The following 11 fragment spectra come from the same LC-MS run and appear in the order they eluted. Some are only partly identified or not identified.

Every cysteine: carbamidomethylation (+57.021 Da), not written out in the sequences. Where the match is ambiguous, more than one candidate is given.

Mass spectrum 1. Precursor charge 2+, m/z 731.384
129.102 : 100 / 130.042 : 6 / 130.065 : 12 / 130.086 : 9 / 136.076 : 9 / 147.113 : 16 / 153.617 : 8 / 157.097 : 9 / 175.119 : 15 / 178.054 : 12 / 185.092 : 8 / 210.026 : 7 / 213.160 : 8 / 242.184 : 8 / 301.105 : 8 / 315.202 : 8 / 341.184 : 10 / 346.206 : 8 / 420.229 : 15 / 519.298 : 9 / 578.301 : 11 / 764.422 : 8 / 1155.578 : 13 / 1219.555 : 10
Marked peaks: y1-H2O 129.10 | y1 147.11 | y12-CH4SO 1155.58 | y1-NH3 130.09 | y3 315.20 | b2 242.18
First choice: KIPSGVLCM[Oxidation]GSPAK with an M+1 precursor
Confidence: 0.60
Lower-ranked matches: anything else - 0.40
Observed mass: 1460.753 Da (M+1 peak)

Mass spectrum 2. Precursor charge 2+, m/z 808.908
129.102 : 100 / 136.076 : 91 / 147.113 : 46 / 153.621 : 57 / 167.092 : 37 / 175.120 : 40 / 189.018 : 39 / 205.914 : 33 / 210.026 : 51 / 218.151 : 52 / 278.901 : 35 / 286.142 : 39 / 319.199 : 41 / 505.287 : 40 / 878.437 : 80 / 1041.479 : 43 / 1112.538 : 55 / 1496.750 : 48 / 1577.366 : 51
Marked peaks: y1-H2O 129.10 | immonium Y 136.08 | b8 878.44 | b10 1112.54 | y2 218.15 | y1 147.11 | y3 319.20
First choice: SRGELYATYAGQTAK with an M+1 precursor
Confidence: 0.90
Observed mass: 1615.801 Da (M+1 peak)

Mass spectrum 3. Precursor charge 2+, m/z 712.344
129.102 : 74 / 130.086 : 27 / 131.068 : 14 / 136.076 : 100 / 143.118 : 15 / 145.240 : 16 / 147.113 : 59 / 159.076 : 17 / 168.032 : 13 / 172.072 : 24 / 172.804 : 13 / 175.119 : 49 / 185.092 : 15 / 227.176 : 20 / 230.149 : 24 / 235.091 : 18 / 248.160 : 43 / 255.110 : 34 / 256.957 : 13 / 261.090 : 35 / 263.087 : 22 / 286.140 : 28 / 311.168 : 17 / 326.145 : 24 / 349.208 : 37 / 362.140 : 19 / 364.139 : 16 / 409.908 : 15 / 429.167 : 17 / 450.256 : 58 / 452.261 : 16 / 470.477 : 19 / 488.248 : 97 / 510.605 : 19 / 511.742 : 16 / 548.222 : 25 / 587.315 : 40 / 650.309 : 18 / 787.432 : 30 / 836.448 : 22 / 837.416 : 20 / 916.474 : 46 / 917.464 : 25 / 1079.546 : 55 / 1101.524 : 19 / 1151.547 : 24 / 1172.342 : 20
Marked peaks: immonium Y 136.08 | y4 488.25 | y9 1079.55 | y1 175.12 | y8 916.47 | y5 587.32 | b3-H2O 255.11 | y7 787.43 | b2 172.07 | b4-H2O 326.15 | b11-H2O 1101.52
First choice: NGTAYETVVPSER with an M+1 precursor
Confidence: 0.99
Observed mass: 1422.673 Da (M+1 peak)

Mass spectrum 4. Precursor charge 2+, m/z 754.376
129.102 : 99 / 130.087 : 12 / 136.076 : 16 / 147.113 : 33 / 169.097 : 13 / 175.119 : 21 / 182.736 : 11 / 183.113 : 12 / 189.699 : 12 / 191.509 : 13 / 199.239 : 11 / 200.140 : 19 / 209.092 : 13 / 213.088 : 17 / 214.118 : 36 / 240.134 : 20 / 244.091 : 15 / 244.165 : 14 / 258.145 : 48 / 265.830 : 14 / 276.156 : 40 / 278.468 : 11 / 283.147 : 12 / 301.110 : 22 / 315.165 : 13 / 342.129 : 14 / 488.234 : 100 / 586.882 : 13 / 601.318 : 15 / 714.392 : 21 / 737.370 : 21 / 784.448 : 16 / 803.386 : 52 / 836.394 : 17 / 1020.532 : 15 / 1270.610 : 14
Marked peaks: y4 488.23 | y1-H2O 129.10 | y2-H2O 258.15 | y2 276.16 | y1 147.11 | y6 714.39 | b2 200.14 | y5 601.32 | int. PDE 342.13 | b3 315.17 | b2-NH3 183.11 | y1-NH3 130.09
First choice: KADMVM[Oxidation]TLIPDEK with an M+1 precursor
Confidence: 0.55
Lower-ranked matches: KADM[Oxidation]VMTLIPDEK with an M+1 precursor - 0.35
The doubt is over which residue is modified.
Observed mass: 1506.737 Da (M+1 peak)

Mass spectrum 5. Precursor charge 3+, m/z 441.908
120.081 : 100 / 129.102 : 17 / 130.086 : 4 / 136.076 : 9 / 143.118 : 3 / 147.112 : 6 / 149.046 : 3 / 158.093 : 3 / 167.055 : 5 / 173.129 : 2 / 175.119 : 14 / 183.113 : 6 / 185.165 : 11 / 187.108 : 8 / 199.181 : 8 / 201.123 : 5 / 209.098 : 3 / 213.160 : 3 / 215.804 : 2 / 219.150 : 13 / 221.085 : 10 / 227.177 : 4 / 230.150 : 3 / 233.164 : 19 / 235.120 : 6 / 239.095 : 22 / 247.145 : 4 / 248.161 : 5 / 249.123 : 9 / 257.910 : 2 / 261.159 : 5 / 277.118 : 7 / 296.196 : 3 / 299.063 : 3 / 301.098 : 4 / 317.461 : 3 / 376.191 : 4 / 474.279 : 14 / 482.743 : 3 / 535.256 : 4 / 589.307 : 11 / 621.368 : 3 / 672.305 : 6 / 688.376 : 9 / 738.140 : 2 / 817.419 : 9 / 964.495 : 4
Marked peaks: immonium F 120.08 | a2 233.16 | y1 175.12 | y4 474.28 | int. VF-CO 219.15 | int. LV-CO 185.17 | y5 589.31 | y7 817.42 | y6 688.38 | int. FE-CO 249.12 | int. FE 277.12 | b2 261.16 | y8 964.50 | int. VF 247.15 | int. LV 213.16 | y1-NH3 158.09 | y8²⁺ 482.74
First choice: FLVFEVN[Deamidated]GNKR
Confidence: 0.99
Observed mass: 1322.702 Da

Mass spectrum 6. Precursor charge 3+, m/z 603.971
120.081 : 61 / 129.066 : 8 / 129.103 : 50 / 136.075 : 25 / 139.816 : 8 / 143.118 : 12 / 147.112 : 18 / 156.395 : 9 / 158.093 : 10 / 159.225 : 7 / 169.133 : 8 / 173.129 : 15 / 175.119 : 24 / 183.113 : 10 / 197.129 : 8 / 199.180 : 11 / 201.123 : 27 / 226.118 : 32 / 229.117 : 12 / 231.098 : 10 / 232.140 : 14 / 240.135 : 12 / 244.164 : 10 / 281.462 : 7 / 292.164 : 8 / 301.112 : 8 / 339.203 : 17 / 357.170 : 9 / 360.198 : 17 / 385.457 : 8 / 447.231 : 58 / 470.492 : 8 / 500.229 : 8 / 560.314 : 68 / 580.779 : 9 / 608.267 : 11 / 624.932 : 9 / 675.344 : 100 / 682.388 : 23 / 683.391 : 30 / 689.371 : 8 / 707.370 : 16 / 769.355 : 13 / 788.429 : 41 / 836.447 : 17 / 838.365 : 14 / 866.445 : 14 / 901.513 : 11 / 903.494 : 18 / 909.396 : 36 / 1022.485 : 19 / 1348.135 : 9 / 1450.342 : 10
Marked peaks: y6 675.34 | y5 560.31 | y4 447.23 | y7 788.43 | b8 909.40 | int. LS 201.12 | immonium Y 136.08 | y1 175.12 | b9 1022.49 | y3 360.20 | int. LS-CO 173.13 | y2 232.14 | b7 838.37 | int. LD 229.12 | y8 901.51 | b5 608.27 | y1-NH3 158.09 | int. LS-H2O 183.11 | int. TE 231.10 | b2 292.16
First choice: KYSNN[Deamidated]TEALLDLSQGR
Confidence: 0.55
Lower-ranked matches: KYSN[Deamidated]NTEALLDLSQGR - 0.45
The doubt is over which residue is modified.
Observed mass: 1808.891 Da

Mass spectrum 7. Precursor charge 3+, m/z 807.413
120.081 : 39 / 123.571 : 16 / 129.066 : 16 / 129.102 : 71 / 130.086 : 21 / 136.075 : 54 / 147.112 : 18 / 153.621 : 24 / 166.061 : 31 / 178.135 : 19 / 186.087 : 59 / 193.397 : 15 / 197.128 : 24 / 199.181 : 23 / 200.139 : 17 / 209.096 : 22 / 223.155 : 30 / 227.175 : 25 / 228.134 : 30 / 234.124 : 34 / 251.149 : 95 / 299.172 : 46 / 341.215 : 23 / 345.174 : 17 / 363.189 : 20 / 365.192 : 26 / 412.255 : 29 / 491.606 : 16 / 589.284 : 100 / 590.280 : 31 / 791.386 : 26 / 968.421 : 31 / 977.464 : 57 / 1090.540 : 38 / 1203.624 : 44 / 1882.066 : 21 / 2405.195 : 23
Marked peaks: y5 589.28 | b2 251.15 | y1-H2O 129.10 | immonium Y 136.08 | y8 968.42 | a2 223.16 | b3 365.19 | int. NLI 341.22 | y1-NH3 130.09 | y3 363.19 | y1 147.11 | y3-H2O 345.17
First choice: IHNLILNYKNDIYTDPESEK with an M+1 precursor
Confidence: 0.85
Lower-ranked matches: anything else - 0.15
Observed mass: 2419.217 Da (M+1 peak)

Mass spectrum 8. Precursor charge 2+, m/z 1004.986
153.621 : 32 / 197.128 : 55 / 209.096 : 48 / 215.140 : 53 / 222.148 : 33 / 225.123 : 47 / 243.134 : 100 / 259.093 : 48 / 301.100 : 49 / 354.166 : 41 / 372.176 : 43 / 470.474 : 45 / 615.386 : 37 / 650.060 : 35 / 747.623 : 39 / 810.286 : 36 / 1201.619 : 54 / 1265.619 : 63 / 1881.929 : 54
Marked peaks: b2 243.13 | y11 1265.62 | y11-CH4SO 1201.62 | a2 215.14 | int. EE 259.09 | b2-H2O 225.12 | b3 372.18 | b3-H2O 354.17 | y6 615.39
First choice: EIELEEPYENM[Oxidation]GAQLVK with an M+1 precursor
Confidence: 0.90
Observed mass: 2007.957 Da (M+1 peak)

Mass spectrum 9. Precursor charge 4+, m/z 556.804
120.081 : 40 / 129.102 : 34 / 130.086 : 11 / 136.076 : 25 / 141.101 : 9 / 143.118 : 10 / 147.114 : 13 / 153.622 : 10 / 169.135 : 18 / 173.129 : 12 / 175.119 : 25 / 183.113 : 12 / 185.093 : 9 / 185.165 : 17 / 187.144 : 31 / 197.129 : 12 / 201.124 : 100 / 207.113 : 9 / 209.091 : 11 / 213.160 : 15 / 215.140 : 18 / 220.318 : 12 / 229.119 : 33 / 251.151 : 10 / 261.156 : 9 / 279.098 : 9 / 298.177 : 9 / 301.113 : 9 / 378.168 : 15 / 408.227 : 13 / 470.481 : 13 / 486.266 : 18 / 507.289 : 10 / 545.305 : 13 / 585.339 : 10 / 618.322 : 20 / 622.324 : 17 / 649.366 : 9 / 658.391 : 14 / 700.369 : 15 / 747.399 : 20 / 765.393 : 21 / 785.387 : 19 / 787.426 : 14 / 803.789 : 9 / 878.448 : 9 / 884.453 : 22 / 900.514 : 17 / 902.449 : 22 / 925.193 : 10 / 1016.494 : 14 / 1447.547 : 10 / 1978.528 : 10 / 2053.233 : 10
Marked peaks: immonium F 120.08 | y1 175.12 | y8 902.45 | y7 765.39 | y6 618.32 | b5 486.27 | b7 700.37 | y9 1016.49 | b6 585.34
First choice: SKGNVVDPVVLVNHFGTDAVR with an M+1 precursor
Confidence: 0.90
Observed mass: 2223.187 Da (M+1 peak)

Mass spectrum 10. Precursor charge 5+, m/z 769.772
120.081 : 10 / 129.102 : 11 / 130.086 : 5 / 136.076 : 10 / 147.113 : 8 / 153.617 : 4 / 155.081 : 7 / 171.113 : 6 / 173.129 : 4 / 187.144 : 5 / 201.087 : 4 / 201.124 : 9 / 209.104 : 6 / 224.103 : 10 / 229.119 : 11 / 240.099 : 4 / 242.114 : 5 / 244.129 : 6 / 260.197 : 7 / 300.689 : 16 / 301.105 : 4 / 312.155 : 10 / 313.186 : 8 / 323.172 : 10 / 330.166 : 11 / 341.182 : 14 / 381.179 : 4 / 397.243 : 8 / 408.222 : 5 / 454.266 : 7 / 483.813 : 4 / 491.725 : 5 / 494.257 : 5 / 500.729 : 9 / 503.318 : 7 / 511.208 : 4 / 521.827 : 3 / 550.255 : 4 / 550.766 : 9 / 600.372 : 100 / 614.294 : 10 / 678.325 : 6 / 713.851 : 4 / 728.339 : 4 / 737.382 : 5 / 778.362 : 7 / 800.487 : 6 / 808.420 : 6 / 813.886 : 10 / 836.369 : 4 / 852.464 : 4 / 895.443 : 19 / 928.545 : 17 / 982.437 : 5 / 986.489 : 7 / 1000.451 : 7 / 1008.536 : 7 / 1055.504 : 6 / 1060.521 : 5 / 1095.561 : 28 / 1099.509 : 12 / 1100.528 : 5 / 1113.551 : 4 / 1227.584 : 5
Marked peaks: y6 600.37 | y10 928.55 | y6²⁺ 300.69 | int. PGSV 341.18 | b11 1099.51 | y1-H2O 129.10 | b16²⁺ 813.89 | b12²⁺ 614.29 | immonium F 120.08 | int. PGS-H2O 224.10 | b10²⁺ 500.73 | int. SI 201.12 | y1 147.11 | b10 1000.45 | y19²⁺ 986.49 | int. PG 155.08 | b15²⁺ 778.36 | int. PGSVI 454.27 | y5 503.32 | y2 260.20 | int. AV 171.11 | y8 800.49 | b2 244.13 | b13²⁺ 678.33 | int. HA 209.10 | b12 1227.58 | y21-H2O²⁺ 1100.53 | int. PGS 242.11 | y1-NH3 130.09 | b10-H2O 982.44 | b10-H2O²⁺ 491.73 | b11²⁺ 550.26 | b14²⁺ 713.85 | int. SI-CO 173.13 | b6 728.34 | int. AE 201.09
First choice: DKHAFEGGSAVQQAEAVM[Oxidation]ADEDNEKEIGASIPGSVIK with an M+1 precursor
Confidence: 0.85
Lower-ranked matches: anything else - 0.15
Observed mass: 3843.824 Da (M+1 peak)

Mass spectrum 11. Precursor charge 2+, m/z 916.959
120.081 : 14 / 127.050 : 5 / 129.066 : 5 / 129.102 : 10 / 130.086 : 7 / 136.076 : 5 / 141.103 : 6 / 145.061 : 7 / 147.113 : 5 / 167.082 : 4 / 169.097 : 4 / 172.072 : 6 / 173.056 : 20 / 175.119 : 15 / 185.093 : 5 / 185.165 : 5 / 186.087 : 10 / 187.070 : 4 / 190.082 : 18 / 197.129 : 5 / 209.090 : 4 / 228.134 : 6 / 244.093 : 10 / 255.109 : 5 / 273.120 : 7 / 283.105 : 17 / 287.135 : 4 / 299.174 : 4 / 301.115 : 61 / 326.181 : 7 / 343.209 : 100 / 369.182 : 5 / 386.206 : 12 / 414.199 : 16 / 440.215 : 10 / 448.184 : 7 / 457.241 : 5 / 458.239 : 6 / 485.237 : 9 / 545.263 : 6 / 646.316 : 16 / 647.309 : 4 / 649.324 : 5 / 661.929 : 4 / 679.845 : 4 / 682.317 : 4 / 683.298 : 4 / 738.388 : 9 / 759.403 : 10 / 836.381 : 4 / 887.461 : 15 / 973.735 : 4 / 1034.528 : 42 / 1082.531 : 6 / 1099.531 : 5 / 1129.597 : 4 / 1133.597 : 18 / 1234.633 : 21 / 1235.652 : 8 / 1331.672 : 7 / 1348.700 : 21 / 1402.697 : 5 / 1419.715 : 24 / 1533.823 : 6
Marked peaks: y3 343.21 | b3 301.12 | y9 1034.53 | y13 1419.72 | y11 1234.63 | y12 1348.70 | b2 173.06 | y10 1133.60 | b3-H2O 283.11 | y6 646.32 | b4 414.20 | y1 175.12 | y8 887.46 | immonium F 120.08 | a4 386.21 | y7 759.40 | int. GQ 186.09 | b5 485.24 | y12-NH3 1331.67 | a2 145.06 | a3 273.12 | y3-NH3 326.18 | y5 545.26 | int. PA-CO 141.10 | y4 458.24 | a5 457.24 | y13-NH3 1402.70 | int. PA 169.10 | b7-H2O 682.32 | b7-NH3 683.30 | int. ANT 287.14 | int. GQI 299.17
First choice: N[Deamidated]GQIANTVFQITSDPAR
Confidence: 0.95
Observed mass: 1831.903 Da

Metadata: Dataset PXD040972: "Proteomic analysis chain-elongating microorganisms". Proteolysis was carried out with trypsin. Fragmentation by HCD; spectra measured on Q Exactive.